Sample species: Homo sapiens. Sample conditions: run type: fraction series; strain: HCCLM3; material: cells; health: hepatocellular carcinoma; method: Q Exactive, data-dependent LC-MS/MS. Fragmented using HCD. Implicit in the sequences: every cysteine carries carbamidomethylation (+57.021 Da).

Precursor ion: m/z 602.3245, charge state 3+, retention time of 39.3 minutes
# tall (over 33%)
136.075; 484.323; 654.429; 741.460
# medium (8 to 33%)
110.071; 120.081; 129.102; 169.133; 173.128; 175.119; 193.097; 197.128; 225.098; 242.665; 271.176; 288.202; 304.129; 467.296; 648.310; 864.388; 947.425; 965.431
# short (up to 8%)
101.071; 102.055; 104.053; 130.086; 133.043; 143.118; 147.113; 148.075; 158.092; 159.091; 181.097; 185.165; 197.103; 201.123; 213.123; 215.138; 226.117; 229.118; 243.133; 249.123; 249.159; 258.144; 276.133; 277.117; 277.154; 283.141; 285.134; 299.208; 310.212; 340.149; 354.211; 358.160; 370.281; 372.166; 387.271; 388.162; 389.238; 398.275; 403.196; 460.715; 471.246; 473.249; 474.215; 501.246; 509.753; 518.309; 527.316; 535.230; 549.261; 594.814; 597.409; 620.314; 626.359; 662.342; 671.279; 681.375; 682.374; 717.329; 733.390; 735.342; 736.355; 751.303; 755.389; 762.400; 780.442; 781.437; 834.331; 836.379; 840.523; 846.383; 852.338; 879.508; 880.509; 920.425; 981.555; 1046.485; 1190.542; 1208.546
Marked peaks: 102.055: immonium E, 110.071: immonium H, 120.081: immonium F, 136.075: immonium Y, 158.092: y1-NH3+, 169.133: internal-PV-CO, 173.128: internal-TV-CO, 175.119: y1+, 197.103: internal-SH-CO, 197.128: internal-PV, 201.123: internal-TV, 225.098: internal-SH, 242.665: y4++, 249.159: a2+, 258.144: internal-SGL, 271.176: y2-NH3+, 277.154: b2+, 285.134: internal-HF, 288.202: y2+, 299.208: y5++, 310.212: internal-LPV, 372.166: internal-SHF, 387.271: y3+, 388.162: internal-YSH, 467.296: y4-NH3+, 473.249: a4+, 474.215: b8-H2O++, 484.323: y4+, 501.246: b4+, 535.230: internal-YSHF, 597.409: y5+, 620.314: a5+, 648.310: b5+, 654.429: y6+, 717.329: b6-H2O+, 735.342: b6+, 741.460: y7+, 840.523: y8+, 846.383: b7-H2O+, 864.388: b7+, 947.425: b8-H2O+, 965.431: b8+, 1046.485: b9-H2O+, 1190.542: b11-H2O+, 1208.546: b11+
Possible sequences:
1. IYSHFSETVSGLPVIR: confident, 99%
Error: -0.1 ppm; Intensity explained: 71%; Bonds covered: 13 of 15; From protein: ATP-binding cassette sub-family C member 2 (ABCC2, Q92887); Position in protein: 1159-1174; Measured neutral mass: 1803.952 Da; Residues the ladder does not order: I1-Y2, S3-H4